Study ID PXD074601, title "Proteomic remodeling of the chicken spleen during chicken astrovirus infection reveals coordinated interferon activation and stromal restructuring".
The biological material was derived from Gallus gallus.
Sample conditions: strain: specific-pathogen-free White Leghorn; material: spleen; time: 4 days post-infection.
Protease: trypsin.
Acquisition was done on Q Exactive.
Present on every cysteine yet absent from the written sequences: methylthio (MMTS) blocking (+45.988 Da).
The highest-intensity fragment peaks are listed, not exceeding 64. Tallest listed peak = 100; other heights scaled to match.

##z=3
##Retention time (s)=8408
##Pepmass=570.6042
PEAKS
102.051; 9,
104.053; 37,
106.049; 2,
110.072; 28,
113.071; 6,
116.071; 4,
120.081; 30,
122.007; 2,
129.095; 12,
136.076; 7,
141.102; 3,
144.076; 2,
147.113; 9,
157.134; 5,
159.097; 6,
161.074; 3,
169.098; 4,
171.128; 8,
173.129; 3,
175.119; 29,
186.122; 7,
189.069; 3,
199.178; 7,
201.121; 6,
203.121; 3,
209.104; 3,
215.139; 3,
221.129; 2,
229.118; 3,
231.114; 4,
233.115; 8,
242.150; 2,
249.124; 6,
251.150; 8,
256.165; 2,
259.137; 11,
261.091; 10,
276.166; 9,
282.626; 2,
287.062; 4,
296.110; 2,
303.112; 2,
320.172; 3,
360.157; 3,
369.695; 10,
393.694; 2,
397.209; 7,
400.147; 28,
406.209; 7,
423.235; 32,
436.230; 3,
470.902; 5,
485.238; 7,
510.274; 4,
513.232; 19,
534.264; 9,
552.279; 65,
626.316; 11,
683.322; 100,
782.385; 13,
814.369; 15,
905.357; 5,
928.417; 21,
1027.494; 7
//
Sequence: LCHLLGMNVMEFTR 99%
Mods: only the fixed ones | Calculated monoisotopic mass: 1708.7921 Da | Error: -0.8 ppm | Backbone bonds with an ion: 10 of 13 | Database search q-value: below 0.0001 | Neutral mass: 1708.791 Da | Order not fixed by the main ion series: L1-H3, G6-M7
Ions assigned: 104.053 imm. M | 110.072 imm. H | 120.081 imm. F | 161.074 int GM-CO | 175.119 y1 | 189.069 int GM | 221.129 int FT-CO | 231.114 int FT-H2O | 249.124 int FT | 251.150 int HL | 259.137 y2-NH3 | 261.091 int ME | 276.166 y2 | 287.062 int CH | 303.112 int GMN | 360.157 int VME | 400.147 b3 | 406.209 y3-NH3 | 423.235 y3 | 485.238 a4 | 513.232 b4 | 534.264 y4-H2O | 552.279 y4 | 626.316 b5 | 683.322 y5 | 782.385 y6 | 814.369 b7 | 928.417 b8 | 1027.494 b9